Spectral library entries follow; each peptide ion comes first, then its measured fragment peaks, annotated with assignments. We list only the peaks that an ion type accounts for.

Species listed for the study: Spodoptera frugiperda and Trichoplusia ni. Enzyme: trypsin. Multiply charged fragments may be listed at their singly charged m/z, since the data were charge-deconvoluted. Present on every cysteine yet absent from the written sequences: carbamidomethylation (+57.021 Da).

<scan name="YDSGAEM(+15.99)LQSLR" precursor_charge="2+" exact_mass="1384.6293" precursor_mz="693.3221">
<masses>136.0758 158.0921 175.1191 198.0872 216.0979 251.1026 279.0977 288.2025 331.1251 375.2354 405.1396 486.2693 503.2969 616.3784 699.4165 763.4150 828.4581 892.4551 899.4980 956.5167 963.4930 1020.5105 1043.5475 1107.5500 1158.5776 1222.5796</masses>
<heights>100 3 18 3 5 15 18 4 3 18 2 3 12 13 11 9 17 10 8 12 4 5 22 7 11 2</heights>
<assignment>"immonium Y" "y1-17" "y1" "int(SGA-18)" "int(SGA)" "a2" "b2" "y2" "int(DSGA)" "y3" "b4-18" "y4-17" "y4" "y5" "y6-64" "y6" "y7-64" "y7" "y8-64" "y9-64" "y8" "y9" "y10-64" "y10" "y11-64" "y11"</assignment>
</scan>
Confidence in the match: 99%

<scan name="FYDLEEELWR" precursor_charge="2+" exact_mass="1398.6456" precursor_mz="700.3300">
<masses>120.0811 136.0758 158.0923 159.0917 175.1191 201.1235 215.1395 229.1190 231.0961 241.0818 243.1337 251.1023 259.0922 279.0977 283.1443 300.1705 311.1391 344.1721 358.1610 361.1985 370.1248 372.1766 388.1348 426.1632 457.2560 474.2830 487.2041 501.2186 586.3030 603.3247 714.3536 732.3683 843.4006 861.4095 974.4941 1071.5096 1072.4971 1089.5211 1252.5842</masses>
<heights>100 71 3 5 24 7 2 5 1 2 3 2 3 6 65 2 12 8 3 8 2 2 3 20 2 9 2 1 1 11 3 20 3 23 25 2 4 48 8</heights>
<assignment>"immonium F" "immonium Y" "y1-17" "immonium W" "y1" "int(DL-28)" "int(LE-28)" "int(DL)" "int(EE-28)" "int(EE-18)" "int(LE)" "int(YD-28)" "int(EE)" "int(YD)" "a2" "int(LW)" "b2" "y2-17" "int(DLE)" "y2" "int(EEE-18)" "int(LEE)" "int(EEE)" "b3" "y3-17" "y3" "int(DLEE)" "int(LEEE)" "y4-17" "y4" "y5-18" "y5" "y6-18" "y6" "y7" "y8-18" "y8-17" "y8" "y9"</assignment>
</scan>
Confidence in the match: 99%